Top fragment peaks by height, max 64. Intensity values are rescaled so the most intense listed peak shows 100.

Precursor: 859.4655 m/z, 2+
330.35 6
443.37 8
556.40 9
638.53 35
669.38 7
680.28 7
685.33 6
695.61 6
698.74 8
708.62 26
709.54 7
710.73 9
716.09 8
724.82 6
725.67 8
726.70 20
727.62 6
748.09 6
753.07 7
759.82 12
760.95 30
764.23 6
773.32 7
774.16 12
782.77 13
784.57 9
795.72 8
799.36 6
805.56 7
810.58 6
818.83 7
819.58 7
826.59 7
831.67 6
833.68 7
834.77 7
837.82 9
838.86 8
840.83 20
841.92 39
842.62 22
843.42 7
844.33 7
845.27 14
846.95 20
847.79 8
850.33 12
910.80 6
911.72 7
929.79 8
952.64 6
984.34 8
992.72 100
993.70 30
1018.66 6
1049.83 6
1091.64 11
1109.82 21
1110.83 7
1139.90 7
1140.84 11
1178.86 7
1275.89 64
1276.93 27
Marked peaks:
m/z 330.35: b3
m/z 443.37: b4
m/z 556.40: y4
m/z 638.53: y11 2+
m/z 669.38: y5
m/z 708.62: b7-H2O
m/z 709.54: b7-H2O 13C
m/z 726.70: b7
m/z 727.62: b7 13C
m/z 759.82: y13 2+
m/z 782.77: y6
m/z 805.56: b8-H2O
m/z 992.72: y8
m/z 993.70: y8 13C
m/z 1049.83: b10
m/z 1091.64: y9
m/z 1178.86: y10
m/z 1275.89: y11
m/z 1276.93: y11 13C
Putative IDs:
- SLELPSVPIILSM[Oxidation]M[Oxidation]R [almost certain, 99%]
Molecular formula: C75H132N18O23S2; Theoretical neutral mass: 1716.9154 Da; Error: +0.6 ppm; Explained intensity: 47%; Bonds covered: 9 of 14; Measured neutral mass: 1716.916 Da; Order not shown by the fragments: S1-L2, P8-I9, S12-R15

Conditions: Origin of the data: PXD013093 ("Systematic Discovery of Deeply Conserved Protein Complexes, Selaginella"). The analysed material came from Selaginella moellendorffii. The sample: run type: fraction series; material: green tissue; extract: native protein extract, size exclusion chromatography; fraction: SEC fraction 05. The peptides come from proteins digested with trypsin. Spectra from Orbitrap Fusion Lumos. MS2 resolution: low (0.5 m/z tolerance).